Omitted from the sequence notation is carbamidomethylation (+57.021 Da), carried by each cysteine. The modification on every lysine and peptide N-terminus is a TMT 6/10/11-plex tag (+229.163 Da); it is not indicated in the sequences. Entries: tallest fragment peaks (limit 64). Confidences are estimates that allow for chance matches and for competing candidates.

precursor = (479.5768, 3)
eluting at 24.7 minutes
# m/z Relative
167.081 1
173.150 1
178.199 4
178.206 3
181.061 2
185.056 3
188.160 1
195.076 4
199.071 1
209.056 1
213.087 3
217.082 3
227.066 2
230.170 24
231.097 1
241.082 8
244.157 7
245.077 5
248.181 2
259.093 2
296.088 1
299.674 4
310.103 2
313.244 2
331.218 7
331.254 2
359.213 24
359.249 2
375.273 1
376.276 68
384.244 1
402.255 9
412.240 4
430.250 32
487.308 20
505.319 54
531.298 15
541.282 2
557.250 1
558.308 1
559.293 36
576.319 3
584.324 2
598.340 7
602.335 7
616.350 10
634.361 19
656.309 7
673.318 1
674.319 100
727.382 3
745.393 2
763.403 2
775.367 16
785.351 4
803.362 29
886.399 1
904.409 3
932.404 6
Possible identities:
1. EAEDEEEK | 99%
Chemical formula: C54[13C]8H99N11[15N]2O25
Matched intensity: 89%
From protein: Translational activator of cytochrome c oxidase 1 (Taco1, Q8K0Z7)
Protein positions: 217-224
Taxon: Mus musculus
Neutral mass: 1435.709 Da
Stretches of unproven order: none
Assigned peaks: internal-ED-CO 217.08, internal-ED-H2O 227.07, whole tag 230.17, internal-EE-CO 231.10, internal-EE-H2O 241.08, y2-H2O²⁺ 244.16, internal-ED 245.08, internal-EE 259.09, a1 331.22, b1 359.21, y1-NH3 359.25, y1 376.28, a2 402.26, b2-H2O 412.24, b2 430.25, y2-H2O 487.31, y2 505.32, a3 531.30, b3-H2O 541.28, b3 559.29, y3-H2O 616.35, y3 634.36, b4-H2O 656.31, b4 674.32, y4-H2O 745.39, y4 763.40, a5 775.37, b5-H2O 785.35, b5 803.36, a6 904.41, b6 932.40

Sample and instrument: Organism: Mus musculus. Sample details: run type: fraction series; material: liver; genotype: Hlcs floxed; time: 24 h fasted; tmt mix: eGFP-injected control and iCre-injected Hlcs liver knockout; fraction: 24. Digestion enzyme: trypsin. Instrument: Orbitrap Fusion Lumos, HCD.